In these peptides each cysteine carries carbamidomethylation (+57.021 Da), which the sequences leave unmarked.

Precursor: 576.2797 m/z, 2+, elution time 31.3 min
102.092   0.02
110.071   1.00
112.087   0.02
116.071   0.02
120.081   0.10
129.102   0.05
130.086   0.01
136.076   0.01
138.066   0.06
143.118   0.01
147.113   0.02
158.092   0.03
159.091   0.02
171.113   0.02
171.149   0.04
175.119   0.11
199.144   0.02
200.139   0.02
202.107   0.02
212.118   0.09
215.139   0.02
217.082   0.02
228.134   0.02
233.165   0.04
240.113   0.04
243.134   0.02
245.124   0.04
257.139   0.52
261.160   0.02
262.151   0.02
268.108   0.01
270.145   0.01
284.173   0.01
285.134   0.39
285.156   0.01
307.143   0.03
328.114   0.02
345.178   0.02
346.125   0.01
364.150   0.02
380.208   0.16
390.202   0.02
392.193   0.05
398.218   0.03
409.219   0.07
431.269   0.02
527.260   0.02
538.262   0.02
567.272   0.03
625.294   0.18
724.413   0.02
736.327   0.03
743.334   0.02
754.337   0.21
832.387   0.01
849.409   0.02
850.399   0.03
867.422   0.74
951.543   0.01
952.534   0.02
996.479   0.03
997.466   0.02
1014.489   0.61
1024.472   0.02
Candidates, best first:
#1 HFLESEFSR [high, 99%]
Modified residues: none; Source protein: CD109 antigen (CD109, Q6YHK3); Organism: Homo sapiens
Assignments:
102.092   0.02 = unknown
110.071   1.00 = Imm-H
112.087   0.02 = Imm-R-NH3
116.071   0.02 = unknown
120.081   0.10 = Imm-F
129.102   0.05 = unknown
130.086   0.01 = unknown
136.076   0.01 = unknown
138.066   0.06 = unknown
143.118   0.01 = unknown
147.113   0.02 = unknown
158.092   0.03 = y1-NH3
159.091   0.02 = unknown
171.113   0.02 = unknown
171.149   0.04 = unknown
175.119   0.11 = y1
199.144   0.02 = unknown
200.139   0.02 = unknown
202.107   0.02 = unknown
212.118   0.09 = unknown
215.139   0.02 = internal LE-CO
217.082   0.02 = internal ES
228.134   0.02 = unknown
233.165   0.04 = internal FL-CO
240.113   0.04 = unknown
243.134   0.02 = internal LE
245.124   0.04 = y2-NH3
257.139   0.52 = a2
261.160   0.02 = internal FL
262.151   0.02 = y2
268.108   0.01 = unknown
270.145   0.01 = unknown
284.173   0.01 = unknown
285.134   0.39 = b2
285.156   0.01 = unknown
307.143   0.03 = unknown
328.114   0.02 = internal ESE-H2O
345.178   0.02 = unknown
346.125   0.01 = internal ESE
364.150   0.02 = internal SEF
380.208   0.16 = b3-H2O
390.202   0.02 = internal FLE
392.193   0.05 = y3-NH3
398.218   0.03 = b3
409.219   0.07 = y3
431.269   0.02 = unknown
527.260   0.02 = b4
538.262   0.02 = y4
567.272   0.03 = precursor-H2O²⁺
625.294   0.18 = y5
724.413   0.02 = unknown
736.327   0.03 = y6-H2O
743.334   0.02 = b6
754.337   0.21 = y6
832.387   0.01 = unknown
849.409   0.02 = y7-H2O
850.399   0.03 = y7-NH3
867.422   0.74 = y7
951.543   0.01 = unknown
952.534   0.02 = unknown
996.479   0.03 = y8-H2O
997.466   0.02 = y8-NH3
1014.489   0.61 = y8
1024.472   0.02 = unknown

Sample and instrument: Sample origin: Homo sapiens. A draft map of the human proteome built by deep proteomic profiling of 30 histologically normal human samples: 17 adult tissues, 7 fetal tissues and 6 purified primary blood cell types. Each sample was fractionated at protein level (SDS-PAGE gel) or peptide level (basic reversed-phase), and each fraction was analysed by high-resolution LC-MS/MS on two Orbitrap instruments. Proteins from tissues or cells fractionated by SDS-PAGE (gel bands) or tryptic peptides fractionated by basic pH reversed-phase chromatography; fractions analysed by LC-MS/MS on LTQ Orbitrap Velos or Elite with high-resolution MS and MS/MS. Fragmented using HCD.